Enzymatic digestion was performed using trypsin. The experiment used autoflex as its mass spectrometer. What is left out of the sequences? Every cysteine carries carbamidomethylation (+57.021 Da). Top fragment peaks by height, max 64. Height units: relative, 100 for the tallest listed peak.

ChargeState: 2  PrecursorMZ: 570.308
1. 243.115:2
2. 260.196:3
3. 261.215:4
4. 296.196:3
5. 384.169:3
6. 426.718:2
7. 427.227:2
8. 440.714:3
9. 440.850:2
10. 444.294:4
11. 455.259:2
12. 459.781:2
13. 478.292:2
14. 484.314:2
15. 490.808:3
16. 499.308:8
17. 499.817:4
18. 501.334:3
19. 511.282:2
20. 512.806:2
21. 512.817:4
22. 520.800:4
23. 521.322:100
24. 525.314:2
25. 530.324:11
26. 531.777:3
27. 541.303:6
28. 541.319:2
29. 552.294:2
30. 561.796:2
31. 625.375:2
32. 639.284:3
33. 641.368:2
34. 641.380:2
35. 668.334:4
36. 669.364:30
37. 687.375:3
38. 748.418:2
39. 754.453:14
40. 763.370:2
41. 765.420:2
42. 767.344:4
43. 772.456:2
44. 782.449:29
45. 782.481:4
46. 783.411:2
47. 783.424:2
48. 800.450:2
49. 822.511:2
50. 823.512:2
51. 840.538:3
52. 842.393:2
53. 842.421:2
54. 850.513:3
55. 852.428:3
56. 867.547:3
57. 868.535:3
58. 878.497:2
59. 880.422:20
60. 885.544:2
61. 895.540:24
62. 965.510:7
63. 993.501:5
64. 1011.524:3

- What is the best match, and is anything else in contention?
  - TTRLS(+79.97)QLLK (confidence 0.90)

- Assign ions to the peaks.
  y2 = 260.196, b6²⁺ = 384.169, b7²⁺ = 440.714, b4-NH3 = 455.259, y4-NH3 = 484.314, y4 = 501.334, y8-NH3²⁺ = 511.282, parent-H3PO4²⁺ = 521.322, b5-H3PO4 = 541.303, parent-NH3²⁺ = 561.796, b5 = 639.284, y5 = 668.334, b6-H3PO4 = 669.364, b6 = 767.344, b7-H3PO4 = 782.449, a7 = 852.428, b7 = 880.422, b8-H3PO4 = 895.540, a8 = 965.510, b8 = 993.501